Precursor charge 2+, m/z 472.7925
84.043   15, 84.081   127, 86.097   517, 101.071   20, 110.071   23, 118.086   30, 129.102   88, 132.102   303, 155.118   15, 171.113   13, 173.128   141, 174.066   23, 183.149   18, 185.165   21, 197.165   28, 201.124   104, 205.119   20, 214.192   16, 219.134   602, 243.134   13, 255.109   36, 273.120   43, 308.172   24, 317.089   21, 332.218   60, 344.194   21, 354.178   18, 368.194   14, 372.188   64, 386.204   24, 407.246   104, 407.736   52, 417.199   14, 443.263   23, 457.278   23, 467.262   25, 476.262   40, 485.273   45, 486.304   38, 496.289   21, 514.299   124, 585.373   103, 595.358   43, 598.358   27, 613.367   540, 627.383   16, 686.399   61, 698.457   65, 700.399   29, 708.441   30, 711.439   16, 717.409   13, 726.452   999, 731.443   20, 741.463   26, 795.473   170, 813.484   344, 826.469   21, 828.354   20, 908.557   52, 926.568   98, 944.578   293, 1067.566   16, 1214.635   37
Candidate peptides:
1. KLGGSAVISL, probability 99%
PTMs: none
Precursor error: +0.2 ppm
Source protein: Cofilin-1 (CFL1, P23528)
Position in protein: 152-161
Organism: Homo sapiens
Observed mass: 943.570 Da
Stretches of unproven order: K1-S5
Annotated peaks:
* 132.102 = y1
* 219.134 = y2
* 332.218 = y3
* 443.263 = b5
* 514.299 = b6
* 613.367 = b7
* 726.452 = b8
* 813.484 = b9
* 407.246 = b9 2+
* 201.124 = y2-H2O
* 496.289 = b6-H2O
* 595.358 = b7-H2O
* 708.441 = b8-H2O
* 795.473 = b9-H2O
* 214.192 = a2
* 486.304 = a6
* 585.373 = a7
* 698.457 = a8
* 944.578 = prec
* 171.113 = int(LG)
* 273.120 = int(GGSA)
* 84.081 = imm. K-NH3
* 86.097 = imm. L/I

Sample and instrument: Sample: Homo sapiens. The sample: run type: fraction series; strain: SK-N-MC expressing HLA-A*02:01; material: cells; health: Ewing sarcoma; treatment: untreated; extract: HLA class I peptides (bb7.2 immunoprecipitation); fraction: 2. Undigested sample; no protease applied. The measurements were made on Orbitrap Fusion.